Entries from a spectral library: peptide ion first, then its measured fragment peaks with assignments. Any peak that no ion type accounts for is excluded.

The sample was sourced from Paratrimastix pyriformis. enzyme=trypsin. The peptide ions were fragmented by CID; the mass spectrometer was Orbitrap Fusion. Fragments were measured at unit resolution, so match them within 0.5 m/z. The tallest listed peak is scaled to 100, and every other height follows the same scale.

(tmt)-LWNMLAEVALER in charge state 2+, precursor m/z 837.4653
peak 315.31 I=10 (a1)
peak 343.31 I=24 (b1)
peak 488.38 I=11 (y4)
peak 529.27 I=19 (b2)
peak 587.32 I=38 (y5)
peak 643.38 I=32 (b3)
peak 746.35 I=31 (a4)
peak 774.46 I=28 (b4)
peak 787.66 I=33 (y7)
peak 828.84 I=49 (parent-H2O^2)
peak 887.36 I=34 (b5)
peak 888.28 I=7 (b5+i)
peak 900.58 I=34 (y8)
peak 958.65 I=17 (b6)
peak 1031.71 I=21 (y9)
peak 1087.65 I=37 (b7)
peak 1145.89 I=37 (y10)
peak 1186.90 I=29 (b8)
peak 1257.84 I=31 (b9)
peak 1331.88 I=100 (y11)
peak 1500.05 I=11 (b11)
Probability: 0.99

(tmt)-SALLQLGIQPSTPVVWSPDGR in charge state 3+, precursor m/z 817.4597
peak 371.96 I=7 (b5^2)
peak 444.25 I=19 (y4)
peak 456.93 I=64 (b7^2)
peak 501.27 I=15 (b3)
peak 506.87 I=7 (y9^2)
peak 513.57 I=80 (b8^2)
peak 531.25 I=78 (y5)
peak 532.35 I=18 (y5+i)
peak 548.35 I=6 (y10-H2O^2)
peak 577.49 I=15 (b9^2)
peak 614.41 I=13 (b4)
peak 626.14 I=11 (b10^2)
peak 640.58 I=10 (y12-H2O^2)
peak 649.56 I=100 (y12^2)
peak 704.62 I=12 (y13-H2O^2)
peak 711.15 I=22 (b12-H2O^2)
peak 713.82 I=21 (y13^2)
peak 717.38 I=37 (y6)
peak 718.33 I=15 (y6+i)
peak 742.49 I=34 (b5)
peak 743.60 I=11 (b5+i)
peak 855.55 I=28 (b6)
peak 856.71 I=7 (b6+i)
peak 867.82 I=27 (b15^2)
peak 912.65 I=52 (b7)
peak 961.02 I=70 (b16^2)
peak 1004.53 I=14 (b17^2)
peak 1012.44 I=46 (y9)
peak 1013.62 I=28 (y9+i)
peak 1025.69 I=40 (b8)
peak 1026.79 I=25 (b8+i)
peak 1153.86 I=74 (b9)
peak 1154.86 I=57 (b9+i)
peak 1297.81 I=67 (y12)
peak 1298.76 I=52 (y12+i)
peak 1425.82 I=7 (y13)
peak 1426.75 I=7 (y13+i)
Probability: 0.99

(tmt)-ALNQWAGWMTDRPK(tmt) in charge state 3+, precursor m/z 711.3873
peak 301.18 I=22 (b1)
peak 315.38 I=100 (y3^2)
peak 376.32 I=18 (y1)
peak 414.36 I=15 (b2)
peak 473.30 I=54 (y2)
peak 474.28 I=19 (y2+i)
peak 629.32 I=32 (y3)
peak 646.13 I=21 (y9^2)
peak 656.48 I=36 (b4)
peak 739.25 I=15 (y10^2)
peak 802.69 I=17 (y11^2)
peak 860.22 I=38 (y12^2)
peak 913.52 I=23 (b6)
peak 916.65 I=35 (y13^2)
peak 952.50 I=36 (b7-H2O)
peak 970.64 I=43 (b7)
peak 971.59 I=29 (b7+i)
peak 976.43 I=21 (y6)
peak 1503.75 I=22 (b11)
Probability: 0.99

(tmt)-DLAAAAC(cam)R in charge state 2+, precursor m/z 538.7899
peak 175.18 I=20 (y1)
peak 318.21 I=28 (y2-NH3)
peak 335.23 I=4 (y2)
peak 345.20 I=62 (b1)
peak 389.11 I=17 (y3-NH3)
peak 406.23 I=9 (y3)
peak 430.35 I=14 (a2)
peak 458.26 I=33 (b2)
peak 460.29 I=8 (y4-NH3)
peak 477.11 I=14 (y4)
peak 529.68 I=100 (parent-H2O^2)
peak 531.31 I=5 (y5-NH3)
peak 548.21 I=20 (y5)
peak 600.37 I=46 (b4)
peak 619.18 I=41 (y6)
peak 671.45 I=77 (b5)
peak 672.57 I=4 (b5+i)
peak 732.42 I=74 (y7)
peak 733.47 I=4 (y7+i)
peak 742.50 I=85 (b6)
peak 743.58 I=4 (b6+i)
peak 902.57 I=31 (b7)
Probability: 0.99

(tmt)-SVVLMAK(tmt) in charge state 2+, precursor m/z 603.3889
peak 289.22 I=8 (a1)
peak 317.31 I=38 (b1)
peak 376.30 I=40 (y1)
peak 388.34 I=17 (a2)
peak 398.30 I=14 (b2-H2O)
peak 416.26 I=65 (b2)
peak 447.25 I=57 (y2)
peak 448.31 I=4 (y2+i)
peak 487.31 I=12 (a3)
peak 515.36 I=100 (b3)
peak 516.31 I=3 (b3+i)
peak 578.28 I=76 (y3)
peak 579.10 I=9 (y3+i)
peak 594.39 I=53 (parent-H2O^2)
peak 628.38 I=63 (b4)
peak 629.45 I=4 (b4+i)
peak 691.38 I=92 (y4)
peak 692.33 I=9 (y4+i)
peak 759.44 I=43 (b5)
peak 790.56 I=85 (y5)
peak 830.51 I=30 (b6)
peak 889.59 I=37 (y6)
Probability: 0.99